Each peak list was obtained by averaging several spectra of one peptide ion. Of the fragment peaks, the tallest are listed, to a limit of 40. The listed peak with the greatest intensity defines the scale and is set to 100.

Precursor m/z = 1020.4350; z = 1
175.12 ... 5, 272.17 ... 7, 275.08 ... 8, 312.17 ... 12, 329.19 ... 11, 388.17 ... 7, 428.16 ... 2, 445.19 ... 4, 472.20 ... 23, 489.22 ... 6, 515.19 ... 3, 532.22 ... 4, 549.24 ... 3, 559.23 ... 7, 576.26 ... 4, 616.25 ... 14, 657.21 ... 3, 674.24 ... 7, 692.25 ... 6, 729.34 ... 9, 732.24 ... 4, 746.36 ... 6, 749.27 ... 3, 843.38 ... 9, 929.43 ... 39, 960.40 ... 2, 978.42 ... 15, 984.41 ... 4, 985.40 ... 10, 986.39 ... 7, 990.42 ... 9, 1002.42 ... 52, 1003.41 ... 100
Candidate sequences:
1. C[Carbamidomethyl]NLGSC[Carbamidomethyl]GPR - 0.99
Explained intensity: 74%
Taxon: Homo sapiens
Peak annotations: 175.12 y1 +R | 272.17 y2 +P | 329.19 y3 +G | 489.22 y4 +C[Carbamidomethyl] | 576.26 y5 +S | 746.36 y7 +LG | 275.08 b2 +C[Carbamidomethyl]N | 388.17 b3 +L | 445.19 b4 +G | 532.22 b5 +S | 692.25 b6 +C[Carbamidomethyl] | 749.27 b7 +G | 472.20 y4-NH3 | 559.23 y5-NH3 | 616.25 y6-NH3 | 729.34 y7-NH3 | 843.38 y8-NH3 | 428.16 b4-NH3 | 515.19 b5-NH3 | 674.24 b6-H2O | 732.24 b7-NH3 | 1002.42 precursor-H2O | 1003.41 precursor-NH3

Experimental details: The biological source of the sample is Homo sapiens. The fragmentation method was HCD.